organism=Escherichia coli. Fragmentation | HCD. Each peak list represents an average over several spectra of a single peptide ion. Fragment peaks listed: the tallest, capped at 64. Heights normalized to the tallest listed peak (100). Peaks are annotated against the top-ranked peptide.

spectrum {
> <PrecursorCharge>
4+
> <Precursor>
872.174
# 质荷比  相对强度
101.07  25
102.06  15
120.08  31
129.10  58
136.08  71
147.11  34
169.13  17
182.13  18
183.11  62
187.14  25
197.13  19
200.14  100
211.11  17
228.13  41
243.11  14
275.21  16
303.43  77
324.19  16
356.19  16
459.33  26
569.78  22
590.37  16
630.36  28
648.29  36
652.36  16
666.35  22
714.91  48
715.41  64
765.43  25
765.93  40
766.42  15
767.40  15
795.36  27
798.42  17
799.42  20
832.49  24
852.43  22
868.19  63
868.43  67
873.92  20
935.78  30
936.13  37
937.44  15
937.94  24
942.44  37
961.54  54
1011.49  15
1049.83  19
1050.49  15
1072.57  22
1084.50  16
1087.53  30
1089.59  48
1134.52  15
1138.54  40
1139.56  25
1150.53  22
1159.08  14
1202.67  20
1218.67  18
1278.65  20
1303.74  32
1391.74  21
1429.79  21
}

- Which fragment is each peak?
  y1 +K 147.11 | y2 +K 275.21 | y4 +AL 459.33 | y5 +M 590.37 | y7 +EL 832.49 | y8 +E 961.54 | y9 +Q 1089.59 | y10 +L 1202.67 | y11 +T 1303.74 | y11²⁺ 652.36 | y13²⁺ +YE 798.42 | b2 +Q[-17.0265]V 211.11 | b3 +L 324.19 | b6 +DNL 666.35 | b7 +T 767.40 | y1-H2O 129.10 | y9-NH3 1072.57 | a2 183.11 | imm(Q) 101.07 | imm(E) 102.06 | imm(Y) 136.08

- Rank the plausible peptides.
  Q[-17.0265]VLDNLTM[+15.9949]EKSDLEM[+15.9949]QYETLQEELMALKK
Certainty: 99%

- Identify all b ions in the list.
  b2, b3, b6 and b7.

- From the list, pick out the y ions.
  y1, y2, y4, y5, y7, y8, y9, y10, y11 and y13.

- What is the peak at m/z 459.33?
  mz=459.33; ion=y4; description=the last 4 residues (ALKK), charge 1+